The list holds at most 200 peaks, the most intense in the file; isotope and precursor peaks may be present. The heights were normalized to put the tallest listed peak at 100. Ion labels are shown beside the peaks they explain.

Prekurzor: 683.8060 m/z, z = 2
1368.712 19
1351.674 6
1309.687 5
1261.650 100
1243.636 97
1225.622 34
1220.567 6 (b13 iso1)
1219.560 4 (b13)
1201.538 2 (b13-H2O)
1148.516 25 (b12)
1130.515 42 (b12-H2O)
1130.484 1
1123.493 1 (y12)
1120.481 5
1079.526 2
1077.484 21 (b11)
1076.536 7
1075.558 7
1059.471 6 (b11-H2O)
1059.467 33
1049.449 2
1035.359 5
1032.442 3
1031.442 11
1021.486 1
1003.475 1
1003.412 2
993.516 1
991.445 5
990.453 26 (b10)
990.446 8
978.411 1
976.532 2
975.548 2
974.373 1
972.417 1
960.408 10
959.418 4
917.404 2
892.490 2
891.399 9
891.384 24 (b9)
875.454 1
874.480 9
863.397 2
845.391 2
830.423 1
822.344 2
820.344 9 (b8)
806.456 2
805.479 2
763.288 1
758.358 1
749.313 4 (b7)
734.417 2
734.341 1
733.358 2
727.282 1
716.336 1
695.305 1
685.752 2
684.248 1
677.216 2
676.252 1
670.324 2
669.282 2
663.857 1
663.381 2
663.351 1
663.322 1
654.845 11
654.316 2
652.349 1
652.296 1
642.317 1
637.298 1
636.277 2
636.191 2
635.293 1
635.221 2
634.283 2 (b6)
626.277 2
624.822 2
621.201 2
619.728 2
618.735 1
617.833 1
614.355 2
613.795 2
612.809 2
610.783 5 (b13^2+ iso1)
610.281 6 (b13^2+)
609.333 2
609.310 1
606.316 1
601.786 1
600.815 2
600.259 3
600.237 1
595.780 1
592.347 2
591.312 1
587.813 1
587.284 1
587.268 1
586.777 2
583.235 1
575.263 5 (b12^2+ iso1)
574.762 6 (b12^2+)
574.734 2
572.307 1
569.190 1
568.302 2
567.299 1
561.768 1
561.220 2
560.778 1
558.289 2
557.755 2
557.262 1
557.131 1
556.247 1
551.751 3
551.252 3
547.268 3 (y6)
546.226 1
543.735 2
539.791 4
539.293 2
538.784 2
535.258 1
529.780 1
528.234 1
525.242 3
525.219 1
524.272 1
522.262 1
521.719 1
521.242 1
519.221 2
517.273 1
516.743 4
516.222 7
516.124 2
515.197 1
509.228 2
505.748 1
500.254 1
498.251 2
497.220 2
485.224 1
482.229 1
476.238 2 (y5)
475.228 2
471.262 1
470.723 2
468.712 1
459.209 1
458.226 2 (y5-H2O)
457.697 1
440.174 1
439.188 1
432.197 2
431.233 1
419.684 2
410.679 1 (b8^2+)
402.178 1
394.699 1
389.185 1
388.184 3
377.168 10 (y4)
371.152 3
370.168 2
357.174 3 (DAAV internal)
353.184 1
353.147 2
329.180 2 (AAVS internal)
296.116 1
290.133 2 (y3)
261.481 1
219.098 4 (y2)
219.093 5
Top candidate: KDFGGEDAAVSAAE
Est. probability: 0.99
Mods: none | Formula: C57H87N15O24 | Share of listed intensity explained: 27% | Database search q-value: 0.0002 | Protein: Uncharacterized protein (CCNA_02436, A0A0H3CC34) | Location: 31-44 | Taxon: Caulobacter vibrioides | Precursor neutral mass: 1365.597 Da | Termini: one end was not made by the enzyme | Order not shown by the fragments: K1-D2, F3-E6

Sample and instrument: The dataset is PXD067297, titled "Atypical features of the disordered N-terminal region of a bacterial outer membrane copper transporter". The biological source of the sample is Caulobacter vibrioides NA1000. Experimental condition: strain: NA1000; medium: PYE. Enzyme: trypsin. For these measurements the instrument was timsTOF Pro.